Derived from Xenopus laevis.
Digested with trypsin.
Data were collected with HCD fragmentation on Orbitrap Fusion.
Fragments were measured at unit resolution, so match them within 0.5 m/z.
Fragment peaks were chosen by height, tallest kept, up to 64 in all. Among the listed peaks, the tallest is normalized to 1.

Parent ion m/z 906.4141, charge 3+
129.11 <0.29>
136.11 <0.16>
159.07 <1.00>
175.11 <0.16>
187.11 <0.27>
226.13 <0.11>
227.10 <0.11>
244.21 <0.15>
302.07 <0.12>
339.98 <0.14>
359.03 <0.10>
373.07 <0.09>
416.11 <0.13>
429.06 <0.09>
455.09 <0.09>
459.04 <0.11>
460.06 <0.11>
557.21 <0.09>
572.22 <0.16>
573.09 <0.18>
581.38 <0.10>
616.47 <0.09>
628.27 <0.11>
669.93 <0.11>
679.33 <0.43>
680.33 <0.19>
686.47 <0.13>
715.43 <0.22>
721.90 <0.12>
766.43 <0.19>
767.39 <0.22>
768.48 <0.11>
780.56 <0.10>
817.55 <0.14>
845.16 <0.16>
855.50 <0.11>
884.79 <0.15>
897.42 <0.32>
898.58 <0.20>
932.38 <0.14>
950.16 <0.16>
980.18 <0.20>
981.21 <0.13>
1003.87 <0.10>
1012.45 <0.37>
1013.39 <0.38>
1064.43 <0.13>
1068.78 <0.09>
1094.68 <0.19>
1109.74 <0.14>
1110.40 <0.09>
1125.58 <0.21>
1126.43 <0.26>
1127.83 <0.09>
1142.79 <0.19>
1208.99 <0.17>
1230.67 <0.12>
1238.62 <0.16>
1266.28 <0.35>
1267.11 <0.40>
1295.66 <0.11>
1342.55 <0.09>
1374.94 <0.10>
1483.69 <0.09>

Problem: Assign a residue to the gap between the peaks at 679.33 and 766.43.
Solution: Observed difference: 87.10. Matching residue: serine (S). Residue mass: 87.03.

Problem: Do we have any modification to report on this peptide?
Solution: No.

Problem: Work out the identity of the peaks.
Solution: 175.11 y1 | 226.13 y3^2+ | 679.33 y5 | 766.43 y6 | 897.42 y7 | 1012.45 y8 | 1125.58 y9 | 1238.62 y10 | 1208.99 y21^2+ | 1266.28 y22^2+ | 187.11 b2 | 302.07 b3 | 359.03 b4 | 416.11 b5 | 1068.78 b20^2+ | 628.27 b7-NH3 | 159.07 a2 | 136.11 imm. Y | 680.33 y5 13C | 898.58 y7 13C

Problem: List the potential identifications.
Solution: SVDGGDNIMMSKEDLLDMSPMYLR, 99%

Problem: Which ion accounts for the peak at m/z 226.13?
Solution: Peak at m/z 226.13, assigned y3^2+: the last 3 residues (YLR), charge 2+.